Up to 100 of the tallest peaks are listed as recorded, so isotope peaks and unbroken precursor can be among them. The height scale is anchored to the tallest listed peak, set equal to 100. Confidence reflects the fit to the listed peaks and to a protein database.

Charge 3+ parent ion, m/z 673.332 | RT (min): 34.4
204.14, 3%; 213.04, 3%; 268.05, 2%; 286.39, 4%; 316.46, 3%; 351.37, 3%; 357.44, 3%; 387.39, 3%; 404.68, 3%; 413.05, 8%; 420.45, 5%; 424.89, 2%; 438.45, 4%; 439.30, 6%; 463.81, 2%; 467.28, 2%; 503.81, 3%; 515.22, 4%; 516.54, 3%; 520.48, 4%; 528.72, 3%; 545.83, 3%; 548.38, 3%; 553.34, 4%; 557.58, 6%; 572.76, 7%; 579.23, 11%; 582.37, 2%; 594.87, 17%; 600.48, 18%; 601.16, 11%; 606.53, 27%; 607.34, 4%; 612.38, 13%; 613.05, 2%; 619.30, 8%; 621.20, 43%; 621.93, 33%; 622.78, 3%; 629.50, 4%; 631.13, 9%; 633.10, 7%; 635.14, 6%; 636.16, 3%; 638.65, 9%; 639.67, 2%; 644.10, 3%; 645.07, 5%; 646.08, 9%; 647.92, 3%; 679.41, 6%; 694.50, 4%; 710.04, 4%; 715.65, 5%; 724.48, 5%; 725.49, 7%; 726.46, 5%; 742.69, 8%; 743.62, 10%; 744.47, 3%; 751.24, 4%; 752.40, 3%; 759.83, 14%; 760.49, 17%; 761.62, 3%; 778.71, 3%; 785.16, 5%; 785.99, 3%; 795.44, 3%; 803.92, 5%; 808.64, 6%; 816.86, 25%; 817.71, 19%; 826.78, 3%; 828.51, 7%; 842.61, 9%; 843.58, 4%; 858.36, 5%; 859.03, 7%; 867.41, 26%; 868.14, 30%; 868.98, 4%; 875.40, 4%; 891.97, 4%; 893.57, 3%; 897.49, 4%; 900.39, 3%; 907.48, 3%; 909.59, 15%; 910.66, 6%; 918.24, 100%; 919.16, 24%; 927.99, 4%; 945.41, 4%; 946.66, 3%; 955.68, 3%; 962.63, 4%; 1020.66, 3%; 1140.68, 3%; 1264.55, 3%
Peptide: ALTTNC(cam)VW(ox)TIEM(ox)KPGHK
Confidence: 0.60
Not ruled out: ALTTNC(cam)VW(ox)TIEMKP(ox)GHK (confidence 0.05)
Neutral mass: 2016.974 Da
Ion assignments (best match): 612.38 = y15+++ | 621.20 = y10-H2O++ or y10-NH3++ | 679.41 = y11++ | 759.83 = y12++ | 760.49 = b7 | 761.62 = b7 iso1 | 816.86 = y13++ | 842.61 = y7 | 843.58 = y7 iso1 | 867.41 = y14++ | 868.14 = b15++

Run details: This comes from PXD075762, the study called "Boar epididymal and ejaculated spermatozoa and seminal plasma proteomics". This sample is of Sus scrofa domesticus origin. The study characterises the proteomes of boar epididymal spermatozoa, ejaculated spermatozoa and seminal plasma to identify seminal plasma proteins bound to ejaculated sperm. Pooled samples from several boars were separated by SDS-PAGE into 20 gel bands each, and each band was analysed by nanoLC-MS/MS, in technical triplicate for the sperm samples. Recorded for this sample: strain: Pietrain; material: ejaculated spermatozoa; health: mature fertile; fraction: gel band 17; extract: SDS extraction, SDS-PAGE in-gel tryptic digest. Digestion enzyme: trypsin. Data were collected with CID fragmentation on LTQ Orbitrap Velos. Fragments were measured at unit resolution, so match them within 0.5 m/z.